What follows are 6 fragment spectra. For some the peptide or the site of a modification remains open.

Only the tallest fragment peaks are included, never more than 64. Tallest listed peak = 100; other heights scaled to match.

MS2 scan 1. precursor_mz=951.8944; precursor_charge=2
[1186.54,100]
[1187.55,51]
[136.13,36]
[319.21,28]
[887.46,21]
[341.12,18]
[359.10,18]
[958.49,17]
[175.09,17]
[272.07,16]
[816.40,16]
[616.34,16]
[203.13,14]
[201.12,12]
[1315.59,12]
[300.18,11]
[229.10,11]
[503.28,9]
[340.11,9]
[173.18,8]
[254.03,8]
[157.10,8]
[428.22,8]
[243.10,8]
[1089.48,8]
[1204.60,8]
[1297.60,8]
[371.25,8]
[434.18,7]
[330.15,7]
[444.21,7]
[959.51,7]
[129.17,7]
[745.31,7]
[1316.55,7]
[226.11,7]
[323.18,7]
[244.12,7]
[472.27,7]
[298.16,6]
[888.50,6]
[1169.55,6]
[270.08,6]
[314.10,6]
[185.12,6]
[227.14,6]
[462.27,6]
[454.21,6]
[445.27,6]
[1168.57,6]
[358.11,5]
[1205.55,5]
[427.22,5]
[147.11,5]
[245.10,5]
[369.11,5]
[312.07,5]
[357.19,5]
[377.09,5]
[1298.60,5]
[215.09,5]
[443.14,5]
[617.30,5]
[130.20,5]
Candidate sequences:
1) DSSSLEPMAAAELS(ph)DSGR 99%
PTMs: phosphorylation on S14
Molecular formula: C72H120N21O35PS
Calculated mass: 1901.7714 Da
Precursor error: +1.5 ppm
Backbone bonds with an ion: 5 of 17
Taxon: Mus musculus
Ion assignments:
y1-H2O: 157.10
y1 or a2: 175.09
b2-H2O: 185.12
b2: 203.13
y2-NH3: 215.09
b3-H2O: 272.07
y3: 319.21
b4-H2O: 359.10
b4: 377.09
y4: 434.18
y9-H3PO4++: 444.21
a5: 462.27
b5-H2O: 472.27
y5-H3PO4: 503.28
y6-H3PO4: 616.34
y6-H3PO4 13C: 617.30
y7-H3PO4: 745.31
y8-H3PO4: 816.40
y9-H3PO4: 887.46
y9-H3PO4 13C: 888.50
y10-H3PO4: 958.49
y10-H3PO4 13C: 959.51
y11-H3PO4: 1089.48
y11-H2O: 1169.55
y12-H3PO4: 1186.54
y11: 1187.55
y13-H3PO4: 1315.59
y13-H3PO4 13C: 1316.55

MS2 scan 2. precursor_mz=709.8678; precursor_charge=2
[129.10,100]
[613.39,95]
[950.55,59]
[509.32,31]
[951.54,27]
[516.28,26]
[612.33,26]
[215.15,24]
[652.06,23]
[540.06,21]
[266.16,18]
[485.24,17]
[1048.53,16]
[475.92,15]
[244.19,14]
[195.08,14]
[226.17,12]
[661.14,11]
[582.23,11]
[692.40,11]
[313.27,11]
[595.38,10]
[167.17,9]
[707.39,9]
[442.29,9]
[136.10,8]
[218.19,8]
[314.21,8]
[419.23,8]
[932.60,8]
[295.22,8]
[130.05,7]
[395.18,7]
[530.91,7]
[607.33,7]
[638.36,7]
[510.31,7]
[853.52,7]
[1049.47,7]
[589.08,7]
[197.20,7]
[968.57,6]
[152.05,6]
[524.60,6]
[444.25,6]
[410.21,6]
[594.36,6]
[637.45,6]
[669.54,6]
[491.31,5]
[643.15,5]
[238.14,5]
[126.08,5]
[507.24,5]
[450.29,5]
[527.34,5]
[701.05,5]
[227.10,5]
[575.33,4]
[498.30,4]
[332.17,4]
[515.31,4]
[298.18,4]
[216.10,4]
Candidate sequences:
1) EIKPSEKPVS(ph)PK 90%
2) EIKPS(ph)EKPVSPK 10%
Localization is not certain.
PTMs: phosphorylation on S10
Molecular formula: C60H104N15O22P
Calculated mass: 1417.7218 Da
Precursor error: -0.5 ppm
Backbone bonds with an ion: 3 of 11
Taxon: Mus musculus
Ion assignments for the first candidate:
y1-H2O: 129.10
a2: 215.15
y2-H2O or b2-NH3: 226.17
y2: 244.19
y3-H3PO4: 313.27
b4-H2O: 450.29
y9-H3PO4++: 475.92
y5-H3PO4: 509.32
a5: 527.34
y5: 607.33
y6-H3PO4: 637.45
precursor-H3PO4++: 661.14
precursor-H2O++: 701.05
y8-H3PO4: 853.52
y9-H3PO4: 950.55
y9: 1048.53
y9 13C: 1049.47

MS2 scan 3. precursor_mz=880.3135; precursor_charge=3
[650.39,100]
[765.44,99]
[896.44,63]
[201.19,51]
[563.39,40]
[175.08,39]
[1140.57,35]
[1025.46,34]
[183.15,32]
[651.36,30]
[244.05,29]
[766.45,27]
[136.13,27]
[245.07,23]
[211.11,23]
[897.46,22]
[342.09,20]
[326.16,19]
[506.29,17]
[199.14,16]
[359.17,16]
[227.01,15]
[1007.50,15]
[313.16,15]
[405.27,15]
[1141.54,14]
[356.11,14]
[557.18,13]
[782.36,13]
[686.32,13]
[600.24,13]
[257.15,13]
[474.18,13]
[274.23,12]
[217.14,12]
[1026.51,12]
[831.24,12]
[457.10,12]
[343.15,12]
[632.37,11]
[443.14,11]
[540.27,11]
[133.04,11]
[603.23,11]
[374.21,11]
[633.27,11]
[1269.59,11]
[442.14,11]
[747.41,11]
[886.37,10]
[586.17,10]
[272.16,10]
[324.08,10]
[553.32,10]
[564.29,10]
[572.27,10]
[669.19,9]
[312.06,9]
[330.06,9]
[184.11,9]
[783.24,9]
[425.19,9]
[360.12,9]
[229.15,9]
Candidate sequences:
1) EVDQDDEENS(ph)EEDEMDSGTMVR 99%
PTMs: phosphorylation on S10
Molecular formula: C97H152N27O53PS2
Calculated mass: 2637.9208 Da
Precursor error: -0.8 ppm
Backbone bonds with an ion: 13 of 21
Taxon: Mus musculus
Ion assignments:
y1: 175.08
a2: 201.19
b2-H2O: 211.11
b2: 229.15
y2: 274.23
b3-H2O: 326.16
y3: 405.27
y4: 506.29
y5: 563.39
y5 13C: 564.29
y6-H2O: 632.37
y6: 650.39
y6 13C: 651.36
y7-H2O: 747.41
y7: 765.44
y7 13C: 766.45
b7: 831.24
y8: 896.44
y8 13C: 897.46
y9-H2O: 1007.50
y9: 1025.46
y9 13C: 1026.51
y10: 1140.57
y10 13C: 1141.54
y11: 1269.59

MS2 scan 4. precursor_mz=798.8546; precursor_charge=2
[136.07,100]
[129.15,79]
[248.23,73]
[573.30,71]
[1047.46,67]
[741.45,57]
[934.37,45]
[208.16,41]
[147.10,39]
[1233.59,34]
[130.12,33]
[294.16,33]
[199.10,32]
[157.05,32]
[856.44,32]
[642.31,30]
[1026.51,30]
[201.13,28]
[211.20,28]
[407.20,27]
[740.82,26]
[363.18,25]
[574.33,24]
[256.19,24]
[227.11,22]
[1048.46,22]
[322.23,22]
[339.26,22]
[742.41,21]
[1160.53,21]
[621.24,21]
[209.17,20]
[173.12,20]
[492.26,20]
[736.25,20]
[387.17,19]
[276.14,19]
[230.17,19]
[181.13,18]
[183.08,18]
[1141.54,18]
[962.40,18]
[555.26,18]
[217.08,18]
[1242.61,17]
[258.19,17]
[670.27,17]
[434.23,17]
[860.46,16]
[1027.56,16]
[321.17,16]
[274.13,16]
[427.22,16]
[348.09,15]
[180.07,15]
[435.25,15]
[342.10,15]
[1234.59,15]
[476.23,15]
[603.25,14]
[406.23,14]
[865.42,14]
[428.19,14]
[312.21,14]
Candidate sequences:
1) QPLLLS(ph)EDEEDTK 99%
PTMs: phosphorylation on S6
Molecular formula: C64H106N15O30P
Calculated mass: 1595.6968 Da
Precursor error: -1.3 ppm
Backbone bonds with an ion: 9 of 12
Taxon: Mus musculus
Ion assignments:
y1-H2O: 129.15
y1: 147.10
b2-H2O: 208.16
y2-H2O: 230.17
y2: 248.23
b3-H2O: 321.17
b3-NH3: 322.23
b3: 339.26
y3: 363.18
b4-H2O: 434.23
y4: 492.26
y9++: 573.30
y5-H2O: 603.25
y5: 621.24
y6: 736.25
y7: 865.42
y8-H3PO4: 934.37
y9-H3PO4: 1047.46
y9-H3PO4 13C: 1048.46
y10-H3PO4: 1160.53

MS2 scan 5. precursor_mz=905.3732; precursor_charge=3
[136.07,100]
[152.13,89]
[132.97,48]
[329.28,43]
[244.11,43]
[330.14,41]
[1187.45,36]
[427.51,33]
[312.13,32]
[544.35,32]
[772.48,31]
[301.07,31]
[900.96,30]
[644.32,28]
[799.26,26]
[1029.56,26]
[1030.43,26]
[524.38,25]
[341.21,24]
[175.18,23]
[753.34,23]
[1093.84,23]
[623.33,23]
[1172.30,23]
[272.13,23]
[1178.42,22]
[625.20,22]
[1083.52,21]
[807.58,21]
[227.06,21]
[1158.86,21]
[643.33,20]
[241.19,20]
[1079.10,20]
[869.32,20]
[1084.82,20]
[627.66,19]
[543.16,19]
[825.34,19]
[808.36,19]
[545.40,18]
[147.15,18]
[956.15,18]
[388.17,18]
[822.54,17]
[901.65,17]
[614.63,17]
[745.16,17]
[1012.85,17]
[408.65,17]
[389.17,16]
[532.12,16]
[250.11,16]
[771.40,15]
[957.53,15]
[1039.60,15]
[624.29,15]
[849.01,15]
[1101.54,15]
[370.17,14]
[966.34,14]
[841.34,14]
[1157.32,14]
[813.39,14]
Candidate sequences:
1) DQGEEEESS(ph)RQEAEEEEVSKPGR 65%
2) DQGEEEES(ph)SRQEAEEEEVSKPGR 35%
Localization is not certain.
Taxon: Mus musculus
Ion assignments for the first candidate:
y1: 175.18
b2-NH3: 227.06
b2: 244.11
b3: 301.07
y3: 329.28
y5: 544.35
y6: 643.33
y7: 772.48
b7-H2O: 799.26
y14++: 822.54
y18-H3PO4++: 1029.56

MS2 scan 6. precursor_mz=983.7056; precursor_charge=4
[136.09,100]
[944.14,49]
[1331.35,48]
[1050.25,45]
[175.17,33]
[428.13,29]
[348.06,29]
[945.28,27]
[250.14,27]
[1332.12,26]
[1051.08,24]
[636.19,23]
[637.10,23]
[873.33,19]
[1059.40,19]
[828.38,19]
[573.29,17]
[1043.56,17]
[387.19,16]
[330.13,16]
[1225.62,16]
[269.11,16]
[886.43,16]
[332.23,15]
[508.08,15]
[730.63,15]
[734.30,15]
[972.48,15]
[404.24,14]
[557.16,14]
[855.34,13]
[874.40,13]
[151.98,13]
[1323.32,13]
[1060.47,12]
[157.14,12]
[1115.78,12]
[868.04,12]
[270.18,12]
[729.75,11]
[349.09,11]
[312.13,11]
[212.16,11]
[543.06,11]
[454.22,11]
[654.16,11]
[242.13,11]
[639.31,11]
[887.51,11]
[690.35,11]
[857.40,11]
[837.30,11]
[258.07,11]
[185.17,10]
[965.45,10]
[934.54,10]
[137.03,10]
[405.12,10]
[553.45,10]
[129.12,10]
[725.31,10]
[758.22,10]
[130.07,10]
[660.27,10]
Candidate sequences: no reliable match

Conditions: Species of origin: Mus musculus. Source instrument: Orbitrap Fusion Lumos. Fragment m/z values are accurate only to about 0.5.